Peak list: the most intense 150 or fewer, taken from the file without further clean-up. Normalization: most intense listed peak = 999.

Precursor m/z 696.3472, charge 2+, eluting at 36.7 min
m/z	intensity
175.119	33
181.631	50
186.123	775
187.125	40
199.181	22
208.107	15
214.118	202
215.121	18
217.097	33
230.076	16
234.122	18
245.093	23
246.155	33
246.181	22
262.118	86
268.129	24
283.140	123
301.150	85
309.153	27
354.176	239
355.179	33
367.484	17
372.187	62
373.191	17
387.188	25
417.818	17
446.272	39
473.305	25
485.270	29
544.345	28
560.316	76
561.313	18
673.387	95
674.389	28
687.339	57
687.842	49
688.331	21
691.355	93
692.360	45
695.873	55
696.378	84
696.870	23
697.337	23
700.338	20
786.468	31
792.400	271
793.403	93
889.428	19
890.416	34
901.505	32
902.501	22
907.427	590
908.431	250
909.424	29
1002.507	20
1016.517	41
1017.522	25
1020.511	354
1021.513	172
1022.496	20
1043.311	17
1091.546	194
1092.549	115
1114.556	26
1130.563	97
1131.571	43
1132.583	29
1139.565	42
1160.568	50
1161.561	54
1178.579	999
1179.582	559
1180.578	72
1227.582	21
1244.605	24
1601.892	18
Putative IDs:
  FNNDDIEANLVK [0.90]
Chemical formula: C60H94N16O22
Calculated mass: 1390.6729 Da
Share of listed intensity explained: 11%
Bond coverage: 9 of 11
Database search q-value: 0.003
Protein match: Cell division control protein 3 (CDC3, P32457)
Protein's organism: Saccharomyces cerevisiae
Neutral mass: 1390.680 Da
Explained peaks:
234.122 → a2
245.093 → b2-NH3
246.181 → y2
262.118 → b2
473.305 → y4
544.345 → y5
673.387 → y6
674.389 → y6 13C
687.339 → parent-H2O^2
687.842 → parent-H2O^2 13C
786.468 → y7
901.505 → y8
902.501 → y8 13C
1016.517 → y9
1017.522 → y9 13C
1130.563 → y10
1131.571 → y10 13C
1132.583 → y10 13C2
1244.605 → y11

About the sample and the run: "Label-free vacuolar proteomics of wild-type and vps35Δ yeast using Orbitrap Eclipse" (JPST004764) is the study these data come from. Sample source (organism): Saccharomyces cerevisiae. Vacuole isolation from stationary-phase cells; digestion with the Preomics iST kit; label-free DDA on an Orbitrap Eclipse with FAIMS (-45/-65 V); Proteome Discoverer search against UniProt yeast, 1% FDR. Conditions of this sample: strain: BY4741; material: isolated vacuoles; genotype: vps35 deletion; time: stationary phase. For digestion, trypsin was used. Run on Orbitrap Eclipse, fragmented with HCD.